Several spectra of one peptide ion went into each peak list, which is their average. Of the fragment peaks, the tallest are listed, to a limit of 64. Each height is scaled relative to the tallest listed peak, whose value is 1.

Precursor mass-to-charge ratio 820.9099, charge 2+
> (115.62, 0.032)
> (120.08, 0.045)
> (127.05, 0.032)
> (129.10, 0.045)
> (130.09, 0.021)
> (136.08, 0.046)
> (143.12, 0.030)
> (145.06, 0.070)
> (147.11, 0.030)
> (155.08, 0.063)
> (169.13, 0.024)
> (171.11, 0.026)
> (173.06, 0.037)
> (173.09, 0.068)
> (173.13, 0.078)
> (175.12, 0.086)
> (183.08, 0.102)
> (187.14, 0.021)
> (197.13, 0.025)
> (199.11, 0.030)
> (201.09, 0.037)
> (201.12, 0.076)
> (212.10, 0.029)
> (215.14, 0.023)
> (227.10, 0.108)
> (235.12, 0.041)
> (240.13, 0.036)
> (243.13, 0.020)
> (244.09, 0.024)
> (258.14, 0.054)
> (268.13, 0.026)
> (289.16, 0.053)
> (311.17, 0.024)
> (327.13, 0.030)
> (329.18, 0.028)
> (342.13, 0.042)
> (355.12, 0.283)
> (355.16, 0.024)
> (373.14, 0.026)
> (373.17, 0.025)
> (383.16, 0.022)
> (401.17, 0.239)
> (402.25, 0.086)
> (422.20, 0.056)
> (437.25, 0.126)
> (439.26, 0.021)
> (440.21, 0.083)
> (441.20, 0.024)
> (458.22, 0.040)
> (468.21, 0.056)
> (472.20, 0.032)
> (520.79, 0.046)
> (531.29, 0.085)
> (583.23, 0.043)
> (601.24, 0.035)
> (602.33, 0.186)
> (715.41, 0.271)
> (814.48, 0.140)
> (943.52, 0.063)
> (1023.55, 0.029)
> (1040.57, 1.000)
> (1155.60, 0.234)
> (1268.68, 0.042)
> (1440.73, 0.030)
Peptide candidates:
1. EAN(deam)GLDPEVLAEINR (99%)
Species: Escherichia coli; Order not fixed by the main ion series: E1-A2, N3-G4
Explained peaks: 1040.57 = y9 | 355.12 = b4-H2O | 715.41 = y6 | 401.17 = int N(deam)GLD | 1155.60 = y10 | 602.33 = y5 | 814.48 = y7 | 227.10 = int PE | 183.08 = b2-H2O | 175.12 = y1 | 402.25 = y3 | 531.29 = y4 | 145.06 = int N(deam)G-CO | 173.09 = a2 | 943.52 = y8 | 468.21 = b5-H2O | 289.16 = y2 | 520.79 = y9(2+) | 583.23 = b6-H2O | 1268.68 = y11 | 342.13 = int DPE | 201.09 = b2 | 173.06 = int N(deam)G | 601.24 = b6 | 1440.73 = y13 | 199.11 = int PE-CO | 143.12 = int GL-CO | 1023.55 = y9-NH3 | 373.14 = b4 | 171.11 = int GL | 244.09 = int AN(deam)G | 441.20 = int DPEV | 215.14 = int EI-CO | 439.26 = int PEVL | 243.13 = int EI

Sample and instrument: Source species: Escherichia coli. The method of fragmentation was HCD.